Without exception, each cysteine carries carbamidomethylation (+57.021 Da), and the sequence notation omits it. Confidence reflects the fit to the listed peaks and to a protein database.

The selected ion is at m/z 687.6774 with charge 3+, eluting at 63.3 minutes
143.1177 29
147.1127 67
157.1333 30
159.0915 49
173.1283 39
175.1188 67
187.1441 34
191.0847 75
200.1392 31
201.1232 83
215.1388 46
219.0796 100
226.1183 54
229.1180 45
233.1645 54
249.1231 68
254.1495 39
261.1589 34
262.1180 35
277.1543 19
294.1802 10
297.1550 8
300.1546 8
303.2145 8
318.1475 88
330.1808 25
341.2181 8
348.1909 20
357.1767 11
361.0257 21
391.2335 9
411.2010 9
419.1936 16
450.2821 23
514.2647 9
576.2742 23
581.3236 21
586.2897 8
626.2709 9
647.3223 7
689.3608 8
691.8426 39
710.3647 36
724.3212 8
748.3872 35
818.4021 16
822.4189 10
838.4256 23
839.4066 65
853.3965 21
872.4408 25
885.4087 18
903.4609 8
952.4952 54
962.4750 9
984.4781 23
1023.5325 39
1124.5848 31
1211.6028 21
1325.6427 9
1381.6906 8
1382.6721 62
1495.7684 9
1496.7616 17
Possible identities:
  M[Oxidation]AVTFIGNSTAIQ[Deamidated]EMFKR, very high
Modifications: oxidation on M1 and deamidation on Q13; Calculated mass: 2060.0071 Da; Error: +1.6 ppm; Share of listed intensity explained: 62%; Bond coverage: 16 of 17; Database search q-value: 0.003; Precursor neutral mass: 2060.010 Da; Order not shown by the fragments: M1-A2
Ions assigned: 173.1283 [int VT-CO] | 175.1188 [y1] | 191.0847 [a2] | 201.1232 [int VT] | 219.0796 [b2] | 233.1645 [int FI-CO] | 249.1231 [int TF] | 254.1495 [b3-CH4SO] | 261.1589 [int FI] | 303.2145 [y2] | 318.1475 [b3] | 330.1808 [int VTF-H2O] | 348.1909 [int VTF] | 411.2010 [y6-H2O²⁺] | 419.1936 [b4] | 450.2821 [y3] | 581.3236 [y4] | 691.8426 [y12²⁺] | 710.3647 [y5] | 748.3872 [y13²⁺] | 839.4066 [y6] | 872.4408 [y15²⁺] | 952.4952 [y7] | 1023.5325 [y8] | 1124.5848 [y9] | 1211.6028 [y10] | 1325.6427 [y11] | 1382.6721 [y12] | 1495.7684 [y13]

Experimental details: Peptides were produced with trypsin as the protease. The instrument in this experiment was Q Exactive HF.